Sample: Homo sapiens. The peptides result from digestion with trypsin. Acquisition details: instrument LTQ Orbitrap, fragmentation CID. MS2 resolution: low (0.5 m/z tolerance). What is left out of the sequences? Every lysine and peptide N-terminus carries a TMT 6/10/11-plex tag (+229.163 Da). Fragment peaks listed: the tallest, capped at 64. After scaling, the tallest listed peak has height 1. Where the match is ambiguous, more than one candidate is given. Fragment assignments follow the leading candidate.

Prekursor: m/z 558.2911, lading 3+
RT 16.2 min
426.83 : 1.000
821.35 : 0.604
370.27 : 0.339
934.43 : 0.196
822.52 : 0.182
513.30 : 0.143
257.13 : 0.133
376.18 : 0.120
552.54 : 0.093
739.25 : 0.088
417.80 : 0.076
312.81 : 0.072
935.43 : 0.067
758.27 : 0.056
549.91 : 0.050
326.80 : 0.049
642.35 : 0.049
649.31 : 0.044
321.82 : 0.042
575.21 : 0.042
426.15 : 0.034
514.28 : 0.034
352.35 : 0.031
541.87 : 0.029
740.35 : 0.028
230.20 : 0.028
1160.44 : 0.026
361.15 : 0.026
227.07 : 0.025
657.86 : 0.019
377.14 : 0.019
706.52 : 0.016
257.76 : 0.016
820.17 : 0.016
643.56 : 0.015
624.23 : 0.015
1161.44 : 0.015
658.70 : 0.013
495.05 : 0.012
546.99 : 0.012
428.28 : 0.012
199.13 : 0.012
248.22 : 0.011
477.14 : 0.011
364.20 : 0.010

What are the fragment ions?
y1: 376.18
y2: 513.30
y2++: 257.13
y3: 642.35
y3++: 321.82
y4: 739.25
y4++: 370.27
y5++: 426.83
y7++: 549.91
b3: 575.21
b5: 821.35
b6: 934.43
b8: 1160.44
y5-H2O++: 417.80
precursor-H2O+++: 552.54
y1 iso1: 377.14
y2 iso1: 514.28
y4 iso1: 740.35
b5 iso1: 822.52
b6 iso1: 935.43
b8 iso1: 1161.44

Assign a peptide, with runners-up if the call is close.
- ESEMDLPEHK (confidence 0.99)

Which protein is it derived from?
Cytoplasmic dynein 2 intermediate chain 1 (DYNC2I1, Q8WVS4), residues 44 to 53.

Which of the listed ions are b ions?
b3, b5, b6 and b8.

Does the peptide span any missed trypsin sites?
No missed sites.